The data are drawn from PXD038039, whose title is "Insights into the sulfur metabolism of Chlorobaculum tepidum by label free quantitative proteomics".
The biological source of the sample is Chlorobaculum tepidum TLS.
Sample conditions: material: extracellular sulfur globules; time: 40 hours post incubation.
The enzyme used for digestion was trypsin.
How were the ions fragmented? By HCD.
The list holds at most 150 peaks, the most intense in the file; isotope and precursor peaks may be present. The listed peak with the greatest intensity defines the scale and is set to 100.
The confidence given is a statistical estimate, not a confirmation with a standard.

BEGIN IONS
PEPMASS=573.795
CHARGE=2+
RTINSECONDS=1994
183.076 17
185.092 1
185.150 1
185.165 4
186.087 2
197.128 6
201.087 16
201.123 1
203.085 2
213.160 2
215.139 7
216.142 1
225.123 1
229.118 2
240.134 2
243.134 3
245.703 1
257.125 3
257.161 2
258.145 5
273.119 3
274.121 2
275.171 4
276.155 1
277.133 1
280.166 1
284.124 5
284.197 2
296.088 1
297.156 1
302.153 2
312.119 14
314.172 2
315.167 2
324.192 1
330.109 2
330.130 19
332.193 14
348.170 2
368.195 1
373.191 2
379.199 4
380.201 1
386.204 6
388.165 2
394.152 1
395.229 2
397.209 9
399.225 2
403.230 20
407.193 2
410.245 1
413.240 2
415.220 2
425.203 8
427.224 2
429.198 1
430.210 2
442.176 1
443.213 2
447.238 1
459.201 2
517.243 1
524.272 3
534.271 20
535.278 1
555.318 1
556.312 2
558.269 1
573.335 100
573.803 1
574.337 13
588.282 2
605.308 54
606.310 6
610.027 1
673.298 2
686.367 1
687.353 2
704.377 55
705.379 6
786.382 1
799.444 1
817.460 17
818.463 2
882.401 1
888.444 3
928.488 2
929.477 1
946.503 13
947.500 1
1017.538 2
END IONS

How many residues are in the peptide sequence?
Residue count: 11.

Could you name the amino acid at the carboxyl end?
Lysine, K.

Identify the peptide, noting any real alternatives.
{"EAEIVAMAGQK": "almost certain, 99%"}

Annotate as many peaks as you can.
b2-H2O 183.076
int(IV-CO) 185.165
int(GQ) 186.087
b2 201.087
int(AM) 203.085
int(IV) 213.160
int(EI-CO) 215.139
int(EI-CO) iso1 216.142
int(EI-H2O) 225.123
int(EI) 243.134
int(AGQ) 257.125
y2-H2O 257.161
y2-NH3 258.145
int(AMA) 274.121
y2 275.171
int(IVA) 284.197
int(VAM) 302.153
b3-H2O 312.119
int(AEI) 314.172
y3-NH3 315.167
b3 330.130
y3 332.193
int(VAMA) 373.191
y4-NH3 386.204
int(MAGQ) 388.165
y4 403.230
int(AEIV) 413.240
a4 415.220
b4-H2O 425.203
b4 443.213
y5-NH3 517.243
b5-H2O 524.272
y5 534.271
y5 iso1 535.278
y6-NH3 588.282
y6 605.308
y6 iso1 606.310
y7-NH3 687.353
y7 704.377
y7 iso1 705.379
y8 817.460
y8 iso1 818.463
y9-H2O 928.488
y9-NH3 929.477
y9 946.503
y9 iso1 947.500
y10 1017.538

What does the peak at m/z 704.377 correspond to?
That's y7 at m/z 704.377, in other words the last 7 residues (VAMAGQK), charge 1+.

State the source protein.
Protein translocase subunit SecA (secA, Q8KD18), residues 637 to 647.

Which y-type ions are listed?
y2, y3, y4, y5, y6, y7, y8, y9 and y10.